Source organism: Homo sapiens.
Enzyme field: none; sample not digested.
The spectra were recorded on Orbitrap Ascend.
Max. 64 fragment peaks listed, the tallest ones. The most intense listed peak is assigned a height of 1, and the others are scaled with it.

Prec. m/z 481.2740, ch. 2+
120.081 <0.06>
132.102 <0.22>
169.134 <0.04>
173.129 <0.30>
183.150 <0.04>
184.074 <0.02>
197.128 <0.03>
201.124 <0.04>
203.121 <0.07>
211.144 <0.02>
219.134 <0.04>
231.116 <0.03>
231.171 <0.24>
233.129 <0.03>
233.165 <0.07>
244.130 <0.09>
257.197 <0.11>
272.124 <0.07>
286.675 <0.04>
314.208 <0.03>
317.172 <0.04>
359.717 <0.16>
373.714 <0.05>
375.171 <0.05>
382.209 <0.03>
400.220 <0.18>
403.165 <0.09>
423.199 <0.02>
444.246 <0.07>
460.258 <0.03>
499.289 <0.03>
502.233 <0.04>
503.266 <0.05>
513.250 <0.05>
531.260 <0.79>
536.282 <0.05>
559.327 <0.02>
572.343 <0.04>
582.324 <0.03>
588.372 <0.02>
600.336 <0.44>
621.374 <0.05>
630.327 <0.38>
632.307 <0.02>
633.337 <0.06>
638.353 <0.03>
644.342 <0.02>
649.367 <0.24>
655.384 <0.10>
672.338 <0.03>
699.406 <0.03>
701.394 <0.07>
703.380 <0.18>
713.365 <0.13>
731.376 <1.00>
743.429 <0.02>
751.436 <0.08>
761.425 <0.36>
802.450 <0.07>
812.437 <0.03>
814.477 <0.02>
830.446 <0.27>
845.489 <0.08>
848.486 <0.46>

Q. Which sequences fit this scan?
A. SIKDGVMVL
Match confidence: firm

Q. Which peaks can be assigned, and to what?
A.
mz,ion
132.102,y1
173.129,a2
201.124,b2
203.121,internal-VM-CO
231.116,internal-VM
231.171,y2
244.130,internal-KD
272.124,internal-DGV
400.220,internal-KDGV
403.165,internal-DGVM
444.246,b4
572.343,a6
582.324,b6-H2O
600.336,b6
703.380,a7
713.365,b7-H2O
731.376,b7
761.425,y7
802.450,a8
812.437,b8-H2O
830.446,b8

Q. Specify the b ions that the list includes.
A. b2, b4, b6, b7 and b8.

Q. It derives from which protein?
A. 5'-AMP-activated protein kinase subunit beta-1 (PRKAB1, Q9Y478), residues 243 to 251.

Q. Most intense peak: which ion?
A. At m/z 731.376: b7, corresponding to the first 7 residues (SIKDGVM), charge 1+.

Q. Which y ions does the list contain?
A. y1, y2 and y7.